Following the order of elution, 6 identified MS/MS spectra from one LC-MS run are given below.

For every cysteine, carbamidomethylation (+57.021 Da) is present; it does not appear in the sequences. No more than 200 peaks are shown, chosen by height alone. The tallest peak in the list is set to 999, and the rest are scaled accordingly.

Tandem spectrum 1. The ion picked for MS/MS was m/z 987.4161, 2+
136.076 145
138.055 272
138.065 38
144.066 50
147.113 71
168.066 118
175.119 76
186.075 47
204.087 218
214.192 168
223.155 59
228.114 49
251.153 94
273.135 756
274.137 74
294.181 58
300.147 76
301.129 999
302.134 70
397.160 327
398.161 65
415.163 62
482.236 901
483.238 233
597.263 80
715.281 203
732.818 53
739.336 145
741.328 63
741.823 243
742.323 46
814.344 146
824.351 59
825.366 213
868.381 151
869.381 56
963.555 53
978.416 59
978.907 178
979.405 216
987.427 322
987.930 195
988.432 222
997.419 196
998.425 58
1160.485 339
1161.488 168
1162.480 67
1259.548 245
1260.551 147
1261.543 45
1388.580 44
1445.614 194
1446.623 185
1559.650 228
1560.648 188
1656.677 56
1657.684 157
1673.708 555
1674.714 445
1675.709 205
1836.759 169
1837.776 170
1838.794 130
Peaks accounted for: 175.119 = y1; 482.236 = y4; 597.263 = y5; 739.336 = y7; 868.381 = y8; 997.419 = y9; 1160.485 = y10; 1259.548 = y11; 1388.580 = y12; 1445.614 = y13; 1559.650 = y14; 1673.708 = y15; 1836.759 = y16; 301.129 = b2; 715.281 = b6; 814.344 = b7; 1656.677 = y15-NH3; 397.160 = b3-H2O; 273.135 = a2; 978.416 = parent-H2O++; 978.907 = parent-NH3++; 136.076 = immonium Y; 274.137 = a2 iso1; 302.134 = b2 iso1; 398.161 = b3-H2O iso1; 483.238 = y4 iso1; 869.381 = y8 iso1; 979.405 = parent-NH3++ iso1; 998.425 = y9 iso1; 1161.488 = y10 iso1; 1260.551 = y11 iso1; 1446.623 = y13 iso1; 1560.648 = y14 iso1; 1674.714 = y15 iso1; 1675.709 = y15 iso2; 1837.776 = y16 iso1; 1838.794 = y16 iso2
Candidate sequences:
  HYNNGEVYEEAADGSYR 99%
Calculated mass: 1972.8187 Da
Explained intensity: 73%
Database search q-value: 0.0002
Taxon: Dreissena polymorpha

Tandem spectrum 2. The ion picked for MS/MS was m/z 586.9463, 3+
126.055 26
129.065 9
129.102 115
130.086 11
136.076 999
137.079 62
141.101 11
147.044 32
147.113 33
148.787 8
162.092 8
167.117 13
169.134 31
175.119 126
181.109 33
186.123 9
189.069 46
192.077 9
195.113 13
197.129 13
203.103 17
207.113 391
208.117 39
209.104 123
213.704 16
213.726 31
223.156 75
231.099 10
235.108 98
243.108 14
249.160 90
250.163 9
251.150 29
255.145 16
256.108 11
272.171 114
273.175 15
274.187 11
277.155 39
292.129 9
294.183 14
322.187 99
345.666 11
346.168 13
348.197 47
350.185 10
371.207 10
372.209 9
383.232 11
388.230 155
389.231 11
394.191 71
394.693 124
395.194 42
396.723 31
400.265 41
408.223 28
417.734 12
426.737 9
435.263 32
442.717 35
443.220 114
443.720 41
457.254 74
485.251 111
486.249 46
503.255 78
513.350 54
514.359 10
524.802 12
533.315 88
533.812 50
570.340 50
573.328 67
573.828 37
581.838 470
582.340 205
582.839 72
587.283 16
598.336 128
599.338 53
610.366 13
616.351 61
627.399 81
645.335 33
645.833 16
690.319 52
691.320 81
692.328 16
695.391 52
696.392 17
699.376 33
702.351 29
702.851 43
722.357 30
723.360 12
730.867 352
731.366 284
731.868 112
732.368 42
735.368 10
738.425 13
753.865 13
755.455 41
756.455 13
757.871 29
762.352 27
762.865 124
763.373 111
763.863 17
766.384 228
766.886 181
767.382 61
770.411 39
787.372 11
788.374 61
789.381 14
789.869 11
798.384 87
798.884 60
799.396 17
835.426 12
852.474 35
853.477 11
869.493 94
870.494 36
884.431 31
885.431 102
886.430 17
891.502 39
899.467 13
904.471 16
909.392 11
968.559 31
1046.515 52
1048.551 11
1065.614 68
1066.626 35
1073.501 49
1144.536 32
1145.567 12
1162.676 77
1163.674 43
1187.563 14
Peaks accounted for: 175.119 = y1; 274.187 = y2; 388.230 = y3; 503.255 = y4; 762.865 = y13++; 798.384 = y14++; 235.108 = b2; 292.129 = b3; 371.207 = y3-NH3; 485.251 = y4-H2O; 598.336 = y5-H2O; 699.376 = y6-CH4SO; 770.411 = y7-CH4SO; 730.867 = y13-CH4SO++; 753.865 = y13-H2O++; 766.384 = y14-CH4SO++; 789.869 = y14-NH3++; 207.113 = a2; 243.108 = internal AGN; 136.076 = immonium Y; 137.079 = immonium Y iso1; 208.117 = a2 iso1; 389.231 = y3 iso1; 599.338 = y5-H2O iso1; 731.366 = y13-CH4SO++ iso1; 731.868 = y13-CH4SO++ iso2; 732.368 = y13-CH4SO++ iso3; 763.373 = y13++ iso1; 766.886 = y14-CH4SO++ iso1; 767.382 = y14-CH4SO++ iso2; 798.884 = y14++ iso1
Candidate sequences:
  YAGNSRFEAM[Oxidation]IDNVR 99%
Calculated mass: 1757.8155 Da
Explained intensity: 46%
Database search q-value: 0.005
Taxon: Dreissena polymorpha

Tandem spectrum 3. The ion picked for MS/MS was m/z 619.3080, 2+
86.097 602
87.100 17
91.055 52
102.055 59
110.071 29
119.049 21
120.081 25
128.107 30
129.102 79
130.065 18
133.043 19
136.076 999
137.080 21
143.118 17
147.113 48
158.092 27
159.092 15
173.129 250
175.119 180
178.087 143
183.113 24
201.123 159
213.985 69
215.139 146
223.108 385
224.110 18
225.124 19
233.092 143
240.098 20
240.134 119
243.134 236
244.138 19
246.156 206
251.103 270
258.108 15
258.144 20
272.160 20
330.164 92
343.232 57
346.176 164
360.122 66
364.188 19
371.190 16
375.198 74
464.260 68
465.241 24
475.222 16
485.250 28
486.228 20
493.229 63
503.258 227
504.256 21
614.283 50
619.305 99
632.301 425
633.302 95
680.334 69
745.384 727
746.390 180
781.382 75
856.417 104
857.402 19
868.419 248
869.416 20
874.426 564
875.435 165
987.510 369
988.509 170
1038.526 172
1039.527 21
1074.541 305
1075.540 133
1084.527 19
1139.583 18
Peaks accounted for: 175.119 = y1; 246.156 = y2; 375.198 = y3; 503.258 = y4; 632.301 = y5; 745.384 = y6; 874.426 = y7; 987.510 = y8; 1074.541 = y9; 251.103 = b2; 364.188 = b3; 493.229 = b4; 158.092 = y1-NH3; 485.250 = y4-H2O; 486.228 = y4-NH3; 614.283 = y5-H2O; 856.417 = y7-H2O; 857.402 = y7-NH3; 233.092 = b2-H2O; 346.176 = b3-H2O; 475.222 = b4-H2O; 223.108 = a2; 619.305 = parent++; 173.129 = internal SL-CO; 183.113 = internal SL-H2O; 201.123 = internal SL; 215.139 = internal LE-CO; 225.124 = internal LE-H2O; 240.098 = internal EQ-H2O; 243.134 = internal LE; 258.108 = internal EQ; 330.164 = internal SLE; 371.190 = internal LEQ; 86.097 = immonium L/I; 102.055 = immonium E; 136.076 = immonium Y; 87.100 = immonium L/I iso1; 137.080 = immonium Y iso1; 224.110 = a2 iso1; 244.138 = internal LE iso1; 633.302 = y5 iso1; 746.390 = y6 iso1; 875.435 = y7 iso1; 988.509 = y8 iso1; 1075.540 = y9 iso1
Candidate sequences:
  YSLELEQEAR 99%
Calculated mass: 1236.5986 Da
Explained intensity: 83%
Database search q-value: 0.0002
Taxon: Dreissena polymorpha

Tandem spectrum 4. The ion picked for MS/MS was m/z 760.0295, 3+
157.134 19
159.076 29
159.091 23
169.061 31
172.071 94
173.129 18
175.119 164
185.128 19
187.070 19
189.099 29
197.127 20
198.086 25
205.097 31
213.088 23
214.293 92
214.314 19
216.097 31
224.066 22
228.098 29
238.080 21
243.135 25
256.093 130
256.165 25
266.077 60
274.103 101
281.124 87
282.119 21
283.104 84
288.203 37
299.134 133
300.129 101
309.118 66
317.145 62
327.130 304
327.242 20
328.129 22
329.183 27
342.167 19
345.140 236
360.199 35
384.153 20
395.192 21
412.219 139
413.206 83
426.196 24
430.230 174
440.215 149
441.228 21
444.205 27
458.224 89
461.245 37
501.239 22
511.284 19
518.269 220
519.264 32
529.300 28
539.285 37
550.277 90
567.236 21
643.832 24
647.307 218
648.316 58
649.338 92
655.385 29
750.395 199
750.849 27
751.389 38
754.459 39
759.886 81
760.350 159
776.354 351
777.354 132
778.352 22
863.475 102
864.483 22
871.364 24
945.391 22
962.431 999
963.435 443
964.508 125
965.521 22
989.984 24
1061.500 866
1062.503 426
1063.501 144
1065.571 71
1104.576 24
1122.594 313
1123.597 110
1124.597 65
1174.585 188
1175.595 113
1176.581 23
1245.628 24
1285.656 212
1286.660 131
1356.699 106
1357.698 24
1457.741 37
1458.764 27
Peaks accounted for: 175.119 = y1; 550.277 = y4; 649.338 = y5; 750.395 = y6; 863.475 = y7; 1065.571 = y9; 1122.594 = y10; 1285.656 = y11; 1356.699 = y12; 1457.741 = y13; 989.984 = y18++; 172.071 = b2; 300.129 = b3; 1104.576 = y10-H2O; 282.119 = b3-H2O; 283.104 = b3-NH3; 384.153 = b4-NH3; 299.134 = internal QTS-H2O; 317.145 = internal QTS; 864.483 = y7 iso1; 1123.597 = y10 iso1; 1124.597 = y10 iso2; 1286.660 = y11 iso1; 1357.698 = y12 iso1
Candidate sequences:
  NGQTSGFETAYGTTLTVSCKR 99%
Calculated mass: 2277.0696 Da
Explained intensity: 24%
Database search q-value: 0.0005
Taxon: Dreissena polymorpha
Likely also present: EGSAIVWEEGTGQR/2 at m/z 759.86, with 187.070 = b2; 274.103 = b3; 345.140 = b4; 360.199 = y3; 458.224 = b5; 461.245 = y4; 518.269 = y5; 647.307 = y6; 776.354 = y7; 962.431 = y8; 1061.500 = y9; 1174.585 = y10; 1245.628 = y11

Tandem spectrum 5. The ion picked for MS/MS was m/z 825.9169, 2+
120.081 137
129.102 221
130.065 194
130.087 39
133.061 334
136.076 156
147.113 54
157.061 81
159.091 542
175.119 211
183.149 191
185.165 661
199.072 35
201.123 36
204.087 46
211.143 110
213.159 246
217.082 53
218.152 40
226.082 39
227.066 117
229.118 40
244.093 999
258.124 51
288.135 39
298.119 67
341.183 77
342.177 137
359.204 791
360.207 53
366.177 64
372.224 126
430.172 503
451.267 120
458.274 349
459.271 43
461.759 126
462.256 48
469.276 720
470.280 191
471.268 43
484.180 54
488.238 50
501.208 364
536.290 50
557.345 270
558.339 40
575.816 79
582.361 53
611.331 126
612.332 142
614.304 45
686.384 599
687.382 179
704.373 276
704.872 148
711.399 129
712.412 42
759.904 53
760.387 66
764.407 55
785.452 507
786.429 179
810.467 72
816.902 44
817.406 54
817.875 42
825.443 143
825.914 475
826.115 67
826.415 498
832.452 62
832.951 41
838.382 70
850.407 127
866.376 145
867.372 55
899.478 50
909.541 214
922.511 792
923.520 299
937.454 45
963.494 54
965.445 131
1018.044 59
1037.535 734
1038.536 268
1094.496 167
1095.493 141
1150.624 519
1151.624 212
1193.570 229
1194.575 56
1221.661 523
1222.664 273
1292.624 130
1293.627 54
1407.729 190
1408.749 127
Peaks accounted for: 175.119 = y1; 359.204 = y3; 458.274 = y4; 557.345 = y5; 686.384 = y6; 785.452 = y7; 922.511 = y8; 461.759 = y8++; 1037.535 = y9; 1150.624 = y10; 575.816 = y10++; 1221.661 = y11; 611.331 = y11++; 1407.729 = y12; 704.373 = y12++; 244.093 = b2; 430.172 = b3; 501.208 = b4; 866.376 = b7; 965.445 = b8; 1094.496 = b9; 1193.570 = b10; 1292.624 = b11; 342.177 = y3-NH3; 226.082 = b2-H2O; 227.066 = b2-NH3; 484.180 = b4-NH3; 838.382 = a7; 937.454 = a8; 816.902 = parent-H2O++; 817.406 = parent-NH3++; 825.914 = parent++; 201.123 = internal LD-CO; 229.118 = internal LD; 258.124 = internal WA; 366.177 = internal LDH; 159.091 = immonium W; 360.207 = y3 iso1; 462.256 = y8++ iso1; 687.382 = y6 iso1; 704.872 = y12++ iso1; 826.415 = parent++ iso1; 867.372 = b7 iso1; 923.520 = y8 iso1; 1038.536 = y9 iso1; 1095.493 = b9 iso1; 1151.624 = y10 iso1; 1194.575 = b10 iso1; 1222.664 = y11 iso1; 1293.627 = b11 iso1
Candidate sequences:
  DQWALDHVEVVPSR 99%
Calculated mass: 1649.8162 Da
Explained intensity: 68%
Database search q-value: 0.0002
Taxon: Dreissena polymorpha
Likely also present: VIEPPLYTGSKEHIVVELPPGAK/3 at m/z 825.13, with 147.113 = y1; 213.159 = b2; 218.152 = y2; 372.224 = y4; 469.276 = y5; 582.361 = y6; 711.399 = y7; 810.467 = y8; 909.541 = y9

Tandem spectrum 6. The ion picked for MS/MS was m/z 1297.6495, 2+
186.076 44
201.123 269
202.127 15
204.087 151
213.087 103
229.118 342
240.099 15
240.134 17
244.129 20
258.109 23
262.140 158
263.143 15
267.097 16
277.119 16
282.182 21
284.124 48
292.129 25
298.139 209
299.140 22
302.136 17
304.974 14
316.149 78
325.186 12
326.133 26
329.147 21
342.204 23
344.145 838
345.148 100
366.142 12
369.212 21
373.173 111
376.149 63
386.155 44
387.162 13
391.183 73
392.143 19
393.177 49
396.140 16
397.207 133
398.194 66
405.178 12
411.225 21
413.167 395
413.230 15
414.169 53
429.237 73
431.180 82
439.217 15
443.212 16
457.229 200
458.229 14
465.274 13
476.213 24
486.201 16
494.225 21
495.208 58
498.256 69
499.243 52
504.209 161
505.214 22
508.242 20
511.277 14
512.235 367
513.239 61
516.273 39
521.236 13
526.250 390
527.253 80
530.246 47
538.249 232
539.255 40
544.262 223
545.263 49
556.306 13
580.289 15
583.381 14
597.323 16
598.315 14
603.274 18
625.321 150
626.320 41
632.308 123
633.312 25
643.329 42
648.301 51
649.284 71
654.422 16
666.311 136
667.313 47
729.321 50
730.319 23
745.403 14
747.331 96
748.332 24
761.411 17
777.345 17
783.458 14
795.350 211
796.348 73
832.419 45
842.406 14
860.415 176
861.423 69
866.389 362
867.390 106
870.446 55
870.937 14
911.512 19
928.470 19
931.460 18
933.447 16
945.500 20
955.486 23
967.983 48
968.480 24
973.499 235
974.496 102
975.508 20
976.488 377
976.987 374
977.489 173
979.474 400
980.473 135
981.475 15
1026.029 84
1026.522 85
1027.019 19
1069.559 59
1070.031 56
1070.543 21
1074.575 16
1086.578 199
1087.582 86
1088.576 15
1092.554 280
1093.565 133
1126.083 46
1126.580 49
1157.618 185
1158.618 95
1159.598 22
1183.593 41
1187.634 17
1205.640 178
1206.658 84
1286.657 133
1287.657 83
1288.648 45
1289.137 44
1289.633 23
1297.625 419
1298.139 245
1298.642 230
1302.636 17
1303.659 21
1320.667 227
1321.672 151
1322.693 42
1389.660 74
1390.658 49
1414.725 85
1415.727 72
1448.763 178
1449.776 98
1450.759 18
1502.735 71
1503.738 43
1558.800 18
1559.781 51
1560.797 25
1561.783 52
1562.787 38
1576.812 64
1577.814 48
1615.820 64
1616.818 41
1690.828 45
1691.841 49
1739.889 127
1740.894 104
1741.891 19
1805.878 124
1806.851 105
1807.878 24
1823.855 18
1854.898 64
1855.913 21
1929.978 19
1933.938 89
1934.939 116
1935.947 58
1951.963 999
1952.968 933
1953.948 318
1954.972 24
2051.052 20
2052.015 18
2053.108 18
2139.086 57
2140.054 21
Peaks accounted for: 262.140 = y2; 391.183 = y3; 538.249 = y4; 666.311 = y5; 795.350 = y6; 866.389 = y7; 979.474 = y8; 1092.554 = y9; 1205.640 = y10; 1320.667 = y11; 1448.763 = y12; 1576.812 = y13; 1739.889 = y14; 870.446 = y14++; 1854.898 = y15; 1951.963 = y16; 976.488 = y16++; 1026.029 = y17++; 1126.083 = y19++; 1183.593 = y20++; 229.118 = b2; 344.145 = b3; 457.229 = b4; 544.262 = b5; 643.329 = b6; 1389.660 = b12; 1502.735 = b13; 1615.820 = b14; 244.129 = y2-H2O; 373.173 = y3-H2O; 648.301 = y5-H2O; 649.284 = y5-NH3; 777.345 = y6-H2O; 1187.634 = y10-H2O; 1558.800 = y13-H2O; 1559.781 = y13-NH3; 1933.938 = y16-H2O; 1934.939 = y16-NH3; 326.133 = b3-H2O; 439.217 = b4-H2O; 526.250 = b5-H2O; 625.321 = b6-H2O; 201.123 = a2; 316.149 = a3; 429.237 = a4; 213.087 = internal PD; 240.099 = internal EQ-H2O; 258.109 = internal EQ; 277.119 = internal FE; 292.129 = internal YQ; 329.147 = internal AEQ; 342.204 = internal LDL; 376.149 = internal PDY; 392.143 = internal FED; 405.178 = internal EQF; 476.213 = internal AEQF; 504.209 = internal PDYQ; 632.308 = internal PDYQK; 747.331 = internal PDYQKD; 202.127 = a2 iso1; 263.143 = y2 iso1; 345.148 = b3 iso1; 458.229 = b4 iso1; 505.214 = internal PDYQ iso1; 527.253 = b5-H2O iso1; 539.255 = y4 iso1; 545.263 = b5 iso1; 626.320 = b6-H2O iso1; 633.312 = internal PDYQK iso1; 667.313 = y5 iso1; 748.332 = internal PDYQKD iso1; 796.348 = y6 iso1; 867.390 = y7 iso1; 976.987 = y16++ iso1; 977.489 = y16++ iso2; 980.473 = y8 iso1; 981.475 = y8 iso2; 1026.522 = y17++ iso1; 1027.019 = y17++ iso2; 1093.565 = y9 iso1; 1126.580 = y19++ iso1; 1321.672 = y11 iso1; 1390.658 = b12 iso1; 1449.776 = y12 iso1; 1503.738 = b13 iso1; 1560.797 = y13-NH3 iso1; 1577.814 = y13 iso1; 1616.818 = b14 iso1; 1740.894 = y14 iso1; 1741.891 = y14 iso2; 1855.913 = y15 iso1; 1935.947 = y16-NH3 iso1; 1952.968 = y16 iso1
Candidate sequences:
  DLDLSVPDYQKDIILAEQFEDK 99%
Calculated mass: 2593.2799 Da
Explained intensity: 64%
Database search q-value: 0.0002
Taxon: Dreissena polymorpha

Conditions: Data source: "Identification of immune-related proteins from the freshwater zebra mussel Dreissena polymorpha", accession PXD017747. Species of origin: Dreissena polymorpha. Protein digestion was performed with trypsin. Spectra were acquired on Q Exactive HF.